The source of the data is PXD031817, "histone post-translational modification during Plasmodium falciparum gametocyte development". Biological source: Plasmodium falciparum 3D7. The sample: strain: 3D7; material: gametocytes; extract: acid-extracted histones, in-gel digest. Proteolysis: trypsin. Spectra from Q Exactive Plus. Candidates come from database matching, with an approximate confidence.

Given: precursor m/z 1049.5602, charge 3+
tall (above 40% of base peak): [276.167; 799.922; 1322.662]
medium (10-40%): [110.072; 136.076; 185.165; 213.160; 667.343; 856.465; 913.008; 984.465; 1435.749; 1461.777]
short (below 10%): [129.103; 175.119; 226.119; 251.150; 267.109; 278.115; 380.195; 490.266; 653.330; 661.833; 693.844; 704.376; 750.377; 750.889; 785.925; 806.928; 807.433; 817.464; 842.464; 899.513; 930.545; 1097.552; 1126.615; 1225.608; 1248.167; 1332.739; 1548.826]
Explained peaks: 175.119 (y1 +R); 276.167 (y2 +T); 667.343 (y5 +IYD); 984.465 (y8 +TTD); 1097.552 (y9 +I); 1225.608 (y11 +GA); 1322.662 (y12 +P); 661.833 (y12++); 1435.749 (y13 +L); 1548.826 (y14 +I); 213.160 (b2 +VL); 490.266 (b4 +YN); 653.330 (b5 +Y); 1332.739 (b11); 1461.777 (b12 +E); 799.922 (b13++ +H); 856.465 (b14++ +I); 913.008 (b15++ +L); 185.165 (a2); 226.119 (int(PGA)); 251.150 (int(HI)); 267.109 (int(EH)); 278.115 (int(YN)); 380.195 (int(IEH)); 704.376 (int(PINIEH)); 110.072 (H immonium); 136.076 (Y immonium)
Call: VLYNYNKPINIEHILPGAITTDIYDTR
Assignment confidence: 99%
Alternative assignments: n/a
Modified residues: none | Chemical formula: C144H224N36O43 | Mass error: +4.4 ppm | Matched intensity: 87% | Cleavages seen: 14 of 26 | Protein match: Gametocyte surface protein P230 (PFS230, P68874) | Position in protein: 2901-2927 | Protein's organism: Plasmodium falciparum | Observed mass: 3145.659 Da | Stretches of unproven order: V1-L2, Y3-N4, N6-I11, G17-A18, T20-D22, I23-D25